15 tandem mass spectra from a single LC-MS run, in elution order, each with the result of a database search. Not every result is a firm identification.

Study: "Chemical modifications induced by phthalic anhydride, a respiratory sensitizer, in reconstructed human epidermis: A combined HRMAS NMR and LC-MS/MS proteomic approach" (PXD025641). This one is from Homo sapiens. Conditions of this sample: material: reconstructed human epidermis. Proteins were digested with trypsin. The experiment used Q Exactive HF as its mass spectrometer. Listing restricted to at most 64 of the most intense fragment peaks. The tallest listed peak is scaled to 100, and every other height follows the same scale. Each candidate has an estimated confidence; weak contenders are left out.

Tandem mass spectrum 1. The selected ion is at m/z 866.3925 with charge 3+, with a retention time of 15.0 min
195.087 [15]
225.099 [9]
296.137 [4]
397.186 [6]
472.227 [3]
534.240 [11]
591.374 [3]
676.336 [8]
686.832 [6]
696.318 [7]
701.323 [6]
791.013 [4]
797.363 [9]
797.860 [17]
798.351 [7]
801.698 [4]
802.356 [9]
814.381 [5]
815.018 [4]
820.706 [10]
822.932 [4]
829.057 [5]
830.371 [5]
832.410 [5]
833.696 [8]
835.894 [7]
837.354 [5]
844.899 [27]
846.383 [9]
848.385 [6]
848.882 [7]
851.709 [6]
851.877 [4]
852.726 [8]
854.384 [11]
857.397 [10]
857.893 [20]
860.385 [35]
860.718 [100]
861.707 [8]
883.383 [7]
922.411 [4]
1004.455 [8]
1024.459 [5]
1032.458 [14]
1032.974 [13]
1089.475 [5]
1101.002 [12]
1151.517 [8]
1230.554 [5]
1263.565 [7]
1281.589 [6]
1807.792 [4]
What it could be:
#1 HGTTHGQIGDTTGH(ox)SHSGHGQSTQR	15%
#2 HGTTHGQIGDTTGHSH(ox)SGHGQSTQR	10%
#3 HGTTHGQIGDTTGHSHSGH(ox)GQSTQR	10%
Marked peaks for the leading candidate:
195.087	b2
225.099	int SH
296.137	b3
397.186	b4
534.240	b5
676.336	y6
696.318	y13^2
701.323	b7-18
797.363	y15^2
797.860	y15^2 13C
801.698	y23^3
814.381	b8-18
820.706	y24^3
832.410	b8
860.385	parent-18^3
860.718	parent-17^3
883.383	y17^2
1004.455	b10
1032.458	y20^2
1101.002	y21^2
1151.517	y22^2
1230.554	y24^2
1263.565	b13

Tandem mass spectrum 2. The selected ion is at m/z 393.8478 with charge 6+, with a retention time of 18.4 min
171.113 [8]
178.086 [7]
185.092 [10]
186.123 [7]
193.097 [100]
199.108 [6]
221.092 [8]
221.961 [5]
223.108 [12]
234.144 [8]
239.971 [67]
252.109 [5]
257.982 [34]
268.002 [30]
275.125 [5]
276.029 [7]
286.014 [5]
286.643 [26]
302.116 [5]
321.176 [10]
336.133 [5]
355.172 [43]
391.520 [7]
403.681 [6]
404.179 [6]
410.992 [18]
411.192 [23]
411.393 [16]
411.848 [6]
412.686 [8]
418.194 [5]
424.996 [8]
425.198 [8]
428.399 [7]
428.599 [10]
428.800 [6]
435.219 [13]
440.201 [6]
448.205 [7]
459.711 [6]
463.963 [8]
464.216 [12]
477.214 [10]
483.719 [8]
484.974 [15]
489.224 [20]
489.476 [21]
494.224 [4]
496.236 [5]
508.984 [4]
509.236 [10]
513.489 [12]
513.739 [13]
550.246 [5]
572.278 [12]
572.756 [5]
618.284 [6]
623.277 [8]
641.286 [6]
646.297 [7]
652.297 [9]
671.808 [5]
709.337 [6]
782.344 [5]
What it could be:
#1 GYSPTHREEEYGKN(deam)HHNSSK	70%
#2 GYSPTHR(cit)EEEYGKNHHNSSK	15%
Marked peaks for the leading candidate:
193.097	a2
221.092	b2
234.144	y2
286.643	y5^2
321.176	y3
355.172	y6^2
391.520	y10^3
403.681	y7-18^2
404.179	y7-18^2 13C
412.686	y7^2
418.194	y4-17
435.219	y4
464.216	int YGKN(deam)
496.236	y9-18^2
572.278	y5
618.284	y15^3
709.337	y6

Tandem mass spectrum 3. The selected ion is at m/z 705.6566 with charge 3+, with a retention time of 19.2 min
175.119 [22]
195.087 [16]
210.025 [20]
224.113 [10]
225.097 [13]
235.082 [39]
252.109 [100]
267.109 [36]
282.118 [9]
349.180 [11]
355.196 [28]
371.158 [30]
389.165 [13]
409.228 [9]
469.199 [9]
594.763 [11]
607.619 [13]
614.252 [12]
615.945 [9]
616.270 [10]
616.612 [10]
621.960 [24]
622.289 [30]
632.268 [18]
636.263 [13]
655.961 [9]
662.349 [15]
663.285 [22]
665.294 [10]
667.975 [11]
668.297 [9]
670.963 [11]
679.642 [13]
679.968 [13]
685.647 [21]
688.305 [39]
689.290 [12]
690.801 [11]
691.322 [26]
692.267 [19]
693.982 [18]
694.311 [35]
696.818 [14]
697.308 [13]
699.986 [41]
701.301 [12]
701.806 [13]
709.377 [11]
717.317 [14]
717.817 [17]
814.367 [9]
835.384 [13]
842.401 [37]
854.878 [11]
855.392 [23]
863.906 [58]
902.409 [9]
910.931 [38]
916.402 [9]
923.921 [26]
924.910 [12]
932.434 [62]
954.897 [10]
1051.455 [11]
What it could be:
#1 NHHGSAWEQSR(cit)DGSRHPR	65%
#2 NHHGSAWEQ(deam)SRDGSRHPR	15%
Marked peaks for the leading candidate:
175.119	y1
195.087	b3^2
224.113	a2
235.082	b2-17
252.109	b2
267.109	b5^2
282.118	int HGS
355.196	y6^2
371.158	b3-18
389.165	b3
409.228	y3
621.960	y16^3
622.289	y16^3 13C
699.986	parent-17^3
709.377	y6
835.384	y14^2
855.392	y15-17^2
863.906	y15^2
923.921	y16-17^2
932.434	y16^2

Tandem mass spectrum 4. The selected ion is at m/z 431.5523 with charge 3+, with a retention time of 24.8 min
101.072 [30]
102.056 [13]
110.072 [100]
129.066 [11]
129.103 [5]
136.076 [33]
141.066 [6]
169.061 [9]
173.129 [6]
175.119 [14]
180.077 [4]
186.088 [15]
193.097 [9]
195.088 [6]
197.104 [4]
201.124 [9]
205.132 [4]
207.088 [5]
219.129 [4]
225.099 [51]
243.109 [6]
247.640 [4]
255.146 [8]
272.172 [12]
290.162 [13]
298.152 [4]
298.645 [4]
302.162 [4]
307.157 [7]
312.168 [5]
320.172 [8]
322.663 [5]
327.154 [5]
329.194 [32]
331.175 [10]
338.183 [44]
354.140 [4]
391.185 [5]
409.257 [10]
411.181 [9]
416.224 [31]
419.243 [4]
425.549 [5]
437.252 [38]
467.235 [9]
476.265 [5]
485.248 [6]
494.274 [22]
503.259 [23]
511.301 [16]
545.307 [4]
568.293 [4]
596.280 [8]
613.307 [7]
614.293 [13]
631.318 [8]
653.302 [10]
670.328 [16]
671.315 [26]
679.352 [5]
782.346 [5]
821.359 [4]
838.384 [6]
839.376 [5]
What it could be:
#1 HSLVGQGQ(-nh3)SSGPR	40%
Marked peaks:
101.072	imm(Q)
110.072	imm(H)
141.066	int GQ(-nh3)-28
169.061	int GQ(-nh3)
173.129	int SL-28
175.119	y1
186.088	int GQ
197.104	a2
201.124	int SL
207.088	b2-18
219.129	b4^2
225.099	b2
243.109	int GQG
247.640	b5^2
255.146	y2-17
272.172	y2
298.645	y6-18^2
312.168	y3-17
320.172	b3-18
327.154	y7-18^2
329.194	y3
331.175	b7-18^2
338.183	b3
354.140	int GQGQ(-nh3)
391.185	y8-18^2
409.257	a4
416.224	y4
419.243	b4-18
425.549	parent-18^3
437.252	b4
476.265	b5-18
485.248	y5-18
494.274	b5
503.259	y5
596.280	y6-18
614.293	y6
653.302	y7-18
671.315	y7
679.352	b7
782.346	y8-17
838.384	y9-18

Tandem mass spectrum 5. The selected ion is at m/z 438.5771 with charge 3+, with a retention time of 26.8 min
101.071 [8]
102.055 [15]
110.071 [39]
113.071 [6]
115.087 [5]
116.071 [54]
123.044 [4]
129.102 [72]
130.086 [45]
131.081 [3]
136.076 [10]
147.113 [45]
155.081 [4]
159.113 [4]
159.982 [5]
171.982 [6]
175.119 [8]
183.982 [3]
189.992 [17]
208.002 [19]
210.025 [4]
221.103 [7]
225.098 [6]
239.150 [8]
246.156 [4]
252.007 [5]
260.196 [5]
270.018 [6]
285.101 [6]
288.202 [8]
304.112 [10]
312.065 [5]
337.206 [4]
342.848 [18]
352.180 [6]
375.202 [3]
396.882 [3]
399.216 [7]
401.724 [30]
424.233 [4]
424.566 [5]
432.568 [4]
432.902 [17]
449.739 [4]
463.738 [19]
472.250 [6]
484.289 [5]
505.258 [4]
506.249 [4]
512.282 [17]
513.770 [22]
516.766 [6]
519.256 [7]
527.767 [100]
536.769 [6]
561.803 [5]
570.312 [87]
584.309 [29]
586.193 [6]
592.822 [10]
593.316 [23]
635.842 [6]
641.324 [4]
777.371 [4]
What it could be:
#1 (+26)-VRTEEREQIK	80%
Marked peaks:
101.071	imm(Q)
102.055	imm(E)
129.102	y1-18
130.086	y1-17
147.113	y1
260.196	y2
337.206	y5^2
396.882	y9^3
399.216	b6^2
401.724	y6^2
432.902	parent-17^3
463.738	b7^2
484.289	a4
512.282	b4
516.766	y8^2
519.256	b8-17^2
527.767	b8^2
584.309	b9^2
641.324	b5

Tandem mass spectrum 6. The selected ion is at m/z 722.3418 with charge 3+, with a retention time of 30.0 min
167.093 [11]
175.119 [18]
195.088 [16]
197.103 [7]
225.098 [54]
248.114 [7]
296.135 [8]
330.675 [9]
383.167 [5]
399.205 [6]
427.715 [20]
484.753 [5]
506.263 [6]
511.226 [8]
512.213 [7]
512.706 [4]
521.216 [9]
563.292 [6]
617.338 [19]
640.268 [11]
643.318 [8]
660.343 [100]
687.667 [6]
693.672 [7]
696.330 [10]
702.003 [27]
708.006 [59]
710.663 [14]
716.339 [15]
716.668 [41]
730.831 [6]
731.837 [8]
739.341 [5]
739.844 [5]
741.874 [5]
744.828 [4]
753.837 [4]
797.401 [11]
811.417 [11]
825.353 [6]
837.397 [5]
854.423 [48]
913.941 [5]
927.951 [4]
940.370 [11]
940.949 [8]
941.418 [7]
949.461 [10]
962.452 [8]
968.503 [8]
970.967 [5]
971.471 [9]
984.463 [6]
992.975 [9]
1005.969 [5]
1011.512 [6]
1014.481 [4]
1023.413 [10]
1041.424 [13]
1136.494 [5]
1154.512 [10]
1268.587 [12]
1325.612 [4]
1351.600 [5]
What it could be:
#1 HSASQDGQDTIRGHP(ox)GSSRR	35%
Marked peaks:
175.119	y1
197.103	a2
225.098	b2
296.135	b3
383.167	b4
511.226	b5
716.339	parent-18^3
716.668	parent-17^3
741.874	y13^2
962.452	y18-17^2
970.967	y18^2
971.471	y18^2 13C
1005.969	y19-17^2
1014.481	y19^2

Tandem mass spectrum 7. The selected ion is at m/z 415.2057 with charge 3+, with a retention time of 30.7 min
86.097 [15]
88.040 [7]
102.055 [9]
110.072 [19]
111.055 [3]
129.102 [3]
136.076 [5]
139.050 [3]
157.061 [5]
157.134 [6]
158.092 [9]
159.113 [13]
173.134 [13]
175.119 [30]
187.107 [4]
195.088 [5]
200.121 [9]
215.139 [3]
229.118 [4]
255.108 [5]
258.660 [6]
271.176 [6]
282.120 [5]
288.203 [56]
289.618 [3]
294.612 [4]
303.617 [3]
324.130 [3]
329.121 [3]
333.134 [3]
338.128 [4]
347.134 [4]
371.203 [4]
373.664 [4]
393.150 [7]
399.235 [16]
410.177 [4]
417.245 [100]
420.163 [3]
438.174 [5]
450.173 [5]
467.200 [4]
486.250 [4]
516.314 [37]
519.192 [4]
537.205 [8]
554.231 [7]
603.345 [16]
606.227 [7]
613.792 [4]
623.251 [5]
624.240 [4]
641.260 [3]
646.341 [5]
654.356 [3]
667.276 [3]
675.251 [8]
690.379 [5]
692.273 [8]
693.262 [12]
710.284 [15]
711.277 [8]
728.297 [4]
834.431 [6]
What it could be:
#1 DR(cit)HGSSSVELR	80%
#2 R(cit)DHGSSSVELR	5%
Marked peaks for the leading candidate:
86.097	imm(L/I)
88.040	a1
102.055	imm(E)
110.072	imm(H)
158.092	y1-17
159.113	int SV-28
175.119	y1
187.107	int SV
195.088	int HG
200.121	y3-18^2
229.118	int VE
255.108	b2-18
258.660	y4^2
271.176	y2-17
282.120	int HGS
288.203	y2
393.150	b3-17
399.235	y3-18
410.177	b3
417.245	y3
450.173	b4-17
467.200	b4
486.250	y9^2
516.314	y4
537.205	b5-17
554.231	b5
603.345	y5
623.251	b6-18
624.240	b6-17
641.260	b6
690.379	y6
710.284	b7-18
728.297	b7
834.431	y8

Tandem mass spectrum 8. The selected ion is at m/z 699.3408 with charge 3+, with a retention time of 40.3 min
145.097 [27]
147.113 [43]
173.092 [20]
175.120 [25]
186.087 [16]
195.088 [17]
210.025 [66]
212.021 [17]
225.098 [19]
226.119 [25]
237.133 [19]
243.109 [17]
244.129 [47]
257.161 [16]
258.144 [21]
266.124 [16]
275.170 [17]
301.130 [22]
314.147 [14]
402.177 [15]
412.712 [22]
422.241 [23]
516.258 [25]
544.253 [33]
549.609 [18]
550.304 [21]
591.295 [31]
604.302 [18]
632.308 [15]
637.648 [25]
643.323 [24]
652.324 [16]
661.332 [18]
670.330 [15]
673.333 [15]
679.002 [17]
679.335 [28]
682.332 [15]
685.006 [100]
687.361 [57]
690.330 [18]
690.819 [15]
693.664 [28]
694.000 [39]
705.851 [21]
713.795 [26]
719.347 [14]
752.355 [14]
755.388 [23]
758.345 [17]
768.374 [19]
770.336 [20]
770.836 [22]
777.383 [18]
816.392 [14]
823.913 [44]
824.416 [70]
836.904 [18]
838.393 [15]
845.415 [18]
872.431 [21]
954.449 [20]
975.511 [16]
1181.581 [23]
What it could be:
#1 AATYHVDR(cit)SGNVHHQFQK	90%
PTMs: citrullination on R8; Molecular formula: C91H134N30O28; Bonds covered: 12 of 17; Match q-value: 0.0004
Marked peaks:
147.113	y1
226.119	b3-18
244.129	b3
257.161	y2-18
258.144	y2-17
275.170	y2
402.177	int TYH
412.712	y6^2
422.241	y3
516.258	a5
544.253	b5
550.304	y4
591.295	y10^2
643.323	b6
670.330	y5-17
687.361	y5
693.664	parent-17^3
694.000	parent-17^3 13C
758.345	b7
768.374	y13-17^2
824.416	y6
836.904	y14-17^2
845.415	y14^2
1181.581	y10

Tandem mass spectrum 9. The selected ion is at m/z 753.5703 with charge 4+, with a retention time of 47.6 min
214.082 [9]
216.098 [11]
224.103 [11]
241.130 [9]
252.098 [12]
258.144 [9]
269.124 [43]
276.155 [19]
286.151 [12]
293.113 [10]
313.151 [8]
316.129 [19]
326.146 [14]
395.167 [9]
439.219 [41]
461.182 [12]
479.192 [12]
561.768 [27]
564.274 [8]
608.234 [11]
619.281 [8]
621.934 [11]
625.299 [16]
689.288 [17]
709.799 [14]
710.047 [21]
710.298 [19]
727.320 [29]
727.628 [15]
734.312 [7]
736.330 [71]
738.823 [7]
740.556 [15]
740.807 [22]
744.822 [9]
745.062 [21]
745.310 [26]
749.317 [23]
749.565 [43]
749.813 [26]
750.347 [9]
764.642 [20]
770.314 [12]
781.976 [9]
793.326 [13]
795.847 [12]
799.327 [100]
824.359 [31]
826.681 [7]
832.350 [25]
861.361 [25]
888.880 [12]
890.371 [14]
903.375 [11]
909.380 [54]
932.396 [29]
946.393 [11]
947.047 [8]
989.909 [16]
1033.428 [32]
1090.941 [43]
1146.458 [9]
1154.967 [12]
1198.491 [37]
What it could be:
#1 R(cit)QGSSVSQDSDSEGHSEDSERWSGSASR	99%
PTMs: citrullination on R1; Molecular formula: C116H179N41O54; Bonds covered: 19 of 27
Marked peaks:
216.098	int SQ
269.124	b2-17
286.151	b2
326.146	b3-17
561.768	y10^2
564.274	y6
619.281	y11^2
621.934	y17^3
689.288	y19^3
727.320	y13^2
727.628	y20^3
749.317	parent-17^4
749.565	parent-17^4 13C
749.813	parent-17^4 13C2
750.347	y7
770.314	y21^3
795.847	y14^2
799.327	y22^3
824.359	y15^2
832.350	y23^3
861.361	y24^3
888.880	y16^2
890.371	y25^3
909.380	y26^3
932.396	y17^2
946.393	b27^3
989.909	y18^2
1033.428	y19^2
1090.941	y20^2
1146.458	y21-17^2
1154.967	y21^2
1198.491	y22^2

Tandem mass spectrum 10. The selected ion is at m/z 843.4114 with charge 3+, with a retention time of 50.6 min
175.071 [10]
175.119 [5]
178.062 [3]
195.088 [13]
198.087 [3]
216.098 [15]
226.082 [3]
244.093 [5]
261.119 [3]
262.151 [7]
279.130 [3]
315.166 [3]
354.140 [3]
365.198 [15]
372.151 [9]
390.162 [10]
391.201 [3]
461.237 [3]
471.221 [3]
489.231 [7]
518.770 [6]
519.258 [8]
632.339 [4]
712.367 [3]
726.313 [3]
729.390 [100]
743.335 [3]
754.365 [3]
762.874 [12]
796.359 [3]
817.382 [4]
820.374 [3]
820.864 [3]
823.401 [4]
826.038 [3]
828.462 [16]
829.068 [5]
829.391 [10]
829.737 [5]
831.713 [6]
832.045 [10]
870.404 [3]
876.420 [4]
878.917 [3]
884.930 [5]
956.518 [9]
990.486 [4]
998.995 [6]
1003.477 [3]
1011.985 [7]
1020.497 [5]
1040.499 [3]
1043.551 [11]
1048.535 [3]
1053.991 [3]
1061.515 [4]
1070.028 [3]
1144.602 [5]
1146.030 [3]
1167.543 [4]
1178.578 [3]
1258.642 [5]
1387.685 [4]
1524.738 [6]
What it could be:
#1 SSSQVN(deam)RSRHENTSQVPLQESR via the M+1 peak	85%
PTMs: deamidation on N6; Molecular formula: C100H167N37O40; Bonds covered: 15 of 21
Marked peaks:
175.071	b2
175.119	y1
198.087	int SQ-18
216.098	int SQ
244.093	b3-18
262.151	y2
315.166	int SQV
365.198	y6^2
372.151	b4-18
390.162	b4
461.237	a5
471.221	b5-18
489.231	b5
519.258	y4
632.339	y5
712.367	y6-17
729.390	y6
743.335	b7-17
754.365	y13-17^2
762.874	y13^2
828.462	y7
829.391	b8-18
956.518	y8
1043.551	y9
1144.602	y10
1258.642	y11
1387.685	y12
1524.738	y13

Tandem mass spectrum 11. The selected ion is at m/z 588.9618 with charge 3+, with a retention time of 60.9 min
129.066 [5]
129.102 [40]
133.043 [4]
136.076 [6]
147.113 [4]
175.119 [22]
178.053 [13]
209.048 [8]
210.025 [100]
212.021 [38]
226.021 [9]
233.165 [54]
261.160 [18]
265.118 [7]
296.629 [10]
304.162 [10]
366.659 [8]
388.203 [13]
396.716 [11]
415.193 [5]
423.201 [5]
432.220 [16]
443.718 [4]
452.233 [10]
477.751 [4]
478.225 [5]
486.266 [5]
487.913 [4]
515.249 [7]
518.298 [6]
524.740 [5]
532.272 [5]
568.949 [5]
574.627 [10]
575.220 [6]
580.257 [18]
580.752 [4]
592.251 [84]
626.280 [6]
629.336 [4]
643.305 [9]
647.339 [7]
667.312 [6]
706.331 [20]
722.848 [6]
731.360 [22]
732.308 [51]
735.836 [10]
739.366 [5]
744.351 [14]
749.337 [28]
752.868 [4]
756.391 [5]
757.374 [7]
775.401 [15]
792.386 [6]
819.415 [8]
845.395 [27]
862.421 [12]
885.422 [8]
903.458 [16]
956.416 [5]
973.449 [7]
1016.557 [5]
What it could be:
#1 FLKEEQQLR(cit)C(cam)QER	90%
PTMs: citrullination on R9 and carbamidomethylation on C10; Molecular formula: C74H121N23O25S; Bonds covered: 10 of 12; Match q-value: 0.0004
Marked peaks:
133.043	imm(C(cam))
175.119	y1
233.165	a2
261.160	b2
296.629	y4^2
304.162	y2
366.659	y5-17^2
388.203	b6^2
415.193	y3-17
423.201	y6-17^2
432.220	y3
443.718	b7-17^2
452.233	b7^2
515.249	int KEEQ
518.298	b4
575.220	y4-17
592.251	y4
629.336	b5-18
647.339	b5
722.848	b11-17^2
731.360	b11^2
732.308	y5-17
744.351	y11-17^2
749.337	y5
752.868	y11^2
775.401	b6
845.395	y6-17
862.421	y6
903.458	b7
973.449	y7-17

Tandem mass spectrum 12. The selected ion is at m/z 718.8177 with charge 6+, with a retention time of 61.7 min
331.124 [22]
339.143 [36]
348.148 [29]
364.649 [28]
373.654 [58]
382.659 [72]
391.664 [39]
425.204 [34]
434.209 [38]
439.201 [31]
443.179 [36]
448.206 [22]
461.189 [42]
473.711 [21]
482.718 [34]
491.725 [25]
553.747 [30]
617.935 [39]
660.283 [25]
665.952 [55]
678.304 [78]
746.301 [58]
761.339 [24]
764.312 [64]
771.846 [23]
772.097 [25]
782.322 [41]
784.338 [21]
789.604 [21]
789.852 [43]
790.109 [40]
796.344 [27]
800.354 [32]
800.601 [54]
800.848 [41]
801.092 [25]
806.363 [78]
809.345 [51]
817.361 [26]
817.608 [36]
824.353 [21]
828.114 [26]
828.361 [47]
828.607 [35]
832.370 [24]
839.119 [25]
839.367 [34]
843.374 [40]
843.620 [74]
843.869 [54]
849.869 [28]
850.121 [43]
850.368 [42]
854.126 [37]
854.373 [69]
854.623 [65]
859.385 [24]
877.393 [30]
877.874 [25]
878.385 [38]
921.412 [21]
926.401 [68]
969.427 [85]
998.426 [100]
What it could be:
#1 EHGHFSSLSQDSAYHSGIQSRGSPHSSSSYHYQSEGTER via the M+1 peak	55%
#2 EHGHFSSLSQDSAYHSGIQ(deam)SRGSPHSSSSYHYQSEGTER	15%
#3 EHGHFSSLSQ(deam)DSAYHSGIQSRGSPHSSSSYHYQSEGTER	15%
Marked peaks for the leading candidate:
331.124	int SQD
339.143	b6-18^2
348.148	b6^2
382.659	b7-18^2
391.664	b7^2
439.201	b8-18^2
443.179	b4-18
448.206	b8^2
461.189	b4
482.718	b9-18^2
491.725	b9^2
553.747	y9^2
617.935	y16^3
665.952	y18^3
678.304	y6
764.312	b7-18
782.322	b7
806.363	y7
809.345	y14^2
877.393	b8-18
877.874	y15^2
926.401	y16^2
969.427	y8
998.426	y18^2

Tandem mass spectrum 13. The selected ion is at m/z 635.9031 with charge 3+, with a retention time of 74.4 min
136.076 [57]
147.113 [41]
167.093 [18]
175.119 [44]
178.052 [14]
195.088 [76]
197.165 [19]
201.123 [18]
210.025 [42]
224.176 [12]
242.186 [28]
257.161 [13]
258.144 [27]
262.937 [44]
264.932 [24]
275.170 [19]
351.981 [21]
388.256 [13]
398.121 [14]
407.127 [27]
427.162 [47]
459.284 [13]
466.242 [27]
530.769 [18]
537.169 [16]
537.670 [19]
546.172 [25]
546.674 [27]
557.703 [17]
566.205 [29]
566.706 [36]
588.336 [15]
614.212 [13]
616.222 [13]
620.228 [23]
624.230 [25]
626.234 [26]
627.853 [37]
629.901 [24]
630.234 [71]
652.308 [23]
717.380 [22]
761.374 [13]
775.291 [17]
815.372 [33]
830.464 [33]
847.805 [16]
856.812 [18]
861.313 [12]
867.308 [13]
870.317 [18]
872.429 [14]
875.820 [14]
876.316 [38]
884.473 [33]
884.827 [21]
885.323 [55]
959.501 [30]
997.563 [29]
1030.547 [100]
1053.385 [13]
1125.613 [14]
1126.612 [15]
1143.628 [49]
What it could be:
#1 HGSYGSADYDYGESGFR with a calcium ion in place of two protons (+37.947 Da); the site is not settled	40%
Marked peaks:
136.076	imm(Y)
167.093	a2
175.119	y1
195.088	b2
398.121	b8-18^2
407.127	b8^2
466.242	y4
537.169	b10-18^2
537.670	b10-18^2 13C
546.172	b10^2
546.674	b10^2 13C
629.901	parent-18^3
630.234	parent-17^3
652.308	y6
815.372	y7
847.805	y15-17^2
875.820	y16-18^2
876.316	y16-17^2
884.827	y16^2

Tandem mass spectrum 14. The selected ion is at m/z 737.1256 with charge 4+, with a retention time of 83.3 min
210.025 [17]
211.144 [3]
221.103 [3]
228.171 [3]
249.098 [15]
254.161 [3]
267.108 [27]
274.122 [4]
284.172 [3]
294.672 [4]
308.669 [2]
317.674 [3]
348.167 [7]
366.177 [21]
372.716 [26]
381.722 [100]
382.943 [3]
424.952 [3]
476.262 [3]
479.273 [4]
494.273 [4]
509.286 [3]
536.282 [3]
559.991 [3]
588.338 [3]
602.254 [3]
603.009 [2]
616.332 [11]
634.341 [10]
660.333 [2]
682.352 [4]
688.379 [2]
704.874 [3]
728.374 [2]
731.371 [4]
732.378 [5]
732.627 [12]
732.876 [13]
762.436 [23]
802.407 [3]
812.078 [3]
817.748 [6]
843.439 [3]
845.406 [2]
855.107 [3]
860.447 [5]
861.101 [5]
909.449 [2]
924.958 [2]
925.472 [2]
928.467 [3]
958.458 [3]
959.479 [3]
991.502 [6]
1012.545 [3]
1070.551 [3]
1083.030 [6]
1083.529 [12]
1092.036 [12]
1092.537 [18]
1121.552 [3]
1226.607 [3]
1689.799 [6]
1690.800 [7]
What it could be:
#1 EHVKPLFN(deam)MEDKIC(cam)LVNDPRPQHK	75%
#2 EHVKPLFNMEDKIC(cam)LVNDPRPQHK via the M+1 peak	10%
Marked peaks for the leading candidate:
211.144	int PL
228.171	int VK
249.098	b2-18
254.161	int PR
267.108	b2
274.122	int IC(cam)
284.172	y2
348.167	b3-18
366.177	b3
381.722	y6^2
476.262	b4-18
479.273	int PRPQ
494.273	b4
509.286	y4
616.332	int PRPQH
682.352	y11^2
732.627	parent-18^4
732.876	parent-17^4
762.436	y6
845.406	b21^3
860.447	y14^2
924.958	y15^2
928.467	b15^2
991.502	y8
1083.529	b18-18^2
1092.537	b18^2
1121.552	y18^2
1226.607	b10

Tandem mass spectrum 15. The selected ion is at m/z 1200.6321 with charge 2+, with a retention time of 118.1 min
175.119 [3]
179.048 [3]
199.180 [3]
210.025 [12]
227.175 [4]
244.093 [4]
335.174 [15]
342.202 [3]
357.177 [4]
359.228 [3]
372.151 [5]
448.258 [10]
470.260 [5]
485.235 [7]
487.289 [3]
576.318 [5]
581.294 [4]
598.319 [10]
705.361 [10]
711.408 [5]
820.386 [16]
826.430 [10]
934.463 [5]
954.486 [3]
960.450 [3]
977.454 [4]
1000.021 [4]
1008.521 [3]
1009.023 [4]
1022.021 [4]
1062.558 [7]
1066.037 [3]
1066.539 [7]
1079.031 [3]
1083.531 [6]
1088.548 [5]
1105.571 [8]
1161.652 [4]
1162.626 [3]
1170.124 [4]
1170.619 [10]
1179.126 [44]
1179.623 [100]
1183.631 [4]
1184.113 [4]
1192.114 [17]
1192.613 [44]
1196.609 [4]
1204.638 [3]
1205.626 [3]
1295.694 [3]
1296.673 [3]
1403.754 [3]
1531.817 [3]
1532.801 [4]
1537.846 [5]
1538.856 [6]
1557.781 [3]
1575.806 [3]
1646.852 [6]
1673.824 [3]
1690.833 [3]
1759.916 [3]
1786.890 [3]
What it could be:
#1 LLDQQLDQELVKR(cit)DEQLGMK	90%
PTMs: citrullination on R13; Molecular formula: C102H174N28O36S; Bonds covered: 15 of 19; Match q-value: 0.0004
Marked peaks:
199.180	a2
227.175	b2
335.174	y3
342.202	b3
357.177	int LDQ
372.151	int DQQ
448.258	y4
470.260	b4
485.235	int LDQQ
576.318	y5
581.294	b5-17
598.319	b5
705.361	y6
711.408	b6
820.386	y7
826.430	b7
954.486	b8
960.450	y8-17
1079.031	y18-17^2
1083.531	b9
1088.548	y9-17
1105.571	y9
1192.114	parent-17^2
1192.613	parent-17^2 13C
1196.609	b10
1204.638	y10
1295.694	b11
1557.781	y13-17